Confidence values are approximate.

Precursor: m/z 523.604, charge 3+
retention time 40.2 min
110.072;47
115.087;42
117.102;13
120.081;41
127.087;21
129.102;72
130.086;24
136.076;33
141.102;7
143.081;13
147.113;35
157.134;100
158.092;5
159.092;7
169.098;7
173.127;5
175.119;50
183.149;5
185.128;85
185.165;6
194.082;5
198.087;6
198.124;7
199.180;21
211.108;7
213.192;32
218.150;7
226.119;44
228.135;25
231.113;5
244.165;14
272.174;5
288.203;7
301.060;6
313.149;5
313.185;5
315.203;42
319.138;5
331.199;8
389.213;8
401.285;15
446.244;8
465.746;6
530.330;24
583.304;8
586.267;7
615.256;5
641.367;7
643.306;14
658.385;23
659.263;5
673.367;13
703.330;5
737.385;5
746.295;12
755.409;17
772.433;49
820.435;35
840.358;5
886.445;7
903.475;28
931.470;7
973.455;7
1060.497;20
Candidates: {"ALVPQSSATMHMPAK": "99%"}
Mods: none
Chemical formula: C67H113N19O20S2
Theoretical neutral mass: 1567.7851 Da
Share of listed intensity explained: 40%
Bonds covered: 9 of 14
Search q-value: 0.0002
Measured neutral mass: 1567.790 Da
Fragment ions: a2 (157.134), b2 (185.128), y1-H2O (129.102), imm. H (110.072), y3 (315.203), y1 (147.113), y1-NH3 (130.086), y10 (1060.497), y12++ (643.306), y4 (446.244), y5 (583.304), y11-NH3++ (586.267), y9 (973.455), y2 (218.150), b8-NH3 (737.385), internal PQS (313.149), b14-NH3++ (703.330)
Likely interfering peptide: AAMNQELLR, 2+, precursor 523.28. Ions: b2 (143.081), y1 (175.119), y2 (288.203), y3 (401.285), y4 (530.330), y5 (658.385), y6 (772.433), y7 (903.475)

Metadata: organism=Dreissena polymorpha. Protease for the digest: trypsin. Mass spectrometer used: Q Exactive HF.